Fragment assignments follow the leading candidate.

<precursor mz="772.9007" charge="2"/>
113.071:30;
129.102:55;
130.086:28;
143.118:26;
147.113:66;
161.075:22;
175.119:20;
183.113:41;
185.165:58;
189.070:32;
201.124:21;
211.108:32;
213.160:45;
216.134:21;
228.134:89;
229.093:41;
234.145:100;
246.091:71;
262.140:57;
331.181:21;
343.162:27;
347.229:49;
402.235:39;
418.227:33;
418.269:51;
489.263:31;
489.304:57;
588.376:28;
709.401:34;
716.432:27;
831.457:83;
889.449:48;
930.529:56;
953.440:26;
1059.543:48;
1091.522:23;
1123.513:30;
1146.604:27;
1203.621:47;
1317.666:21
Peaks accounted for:
| m/z | ion |
|---|---|
| 129.102 | y(1)-H2O |
| 130.086 | y(1)-NH3 |
| 147.113 | y(1) |
| 183.113 | internal LS-H2O |
| 201.124 | internal LS |
| 211.108 | b(2)-NH3 |
| 216.134 | y(2)-H2O |
| 228.134 | b(2) |
| 229.093 | internal NN |
| 234.145 | y(2) |
| 343.162 | internal VDQ |
| 347.229 | y(3) |
| 418.269 | y(4) |
| 489.304 | y(5) |
| 588.376 | y(6) |
| 716.432 | y(7) |
| 831.457 | y(8) |
| 930.529 | y(9) |
| 1146.604 | y(11) |
| 1203.621 | y(12) |
| 1317.666 | y(13) |
Assignment: INNGSEVDQVAALSK
P(correct): 99%
Modified residues: none
Calculated mass: 1543.7842 Da
Mass error: +1.7 ppm
Share of listed intensity explained: 58%
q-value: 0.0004
Precursor neutral mass: 1543.787 Da
Order not shown by the fragments: I1-N2, S5-E6

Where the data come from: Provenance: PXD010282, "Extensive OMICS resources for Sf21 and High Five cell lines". Organisms in this study: Spodoptera frugiperda and Trichoplusia ni. The sample: strain: Sf21; material: cells; extract: tryptic peptides, high pH reversed-phase prefractionated; method: MaxQuant Andromeda peak list, HCD FTMS. Cleavage enzyme: trypsin. Fragment peaks have been charge-reduced to 1+ wherever their charge could be determined.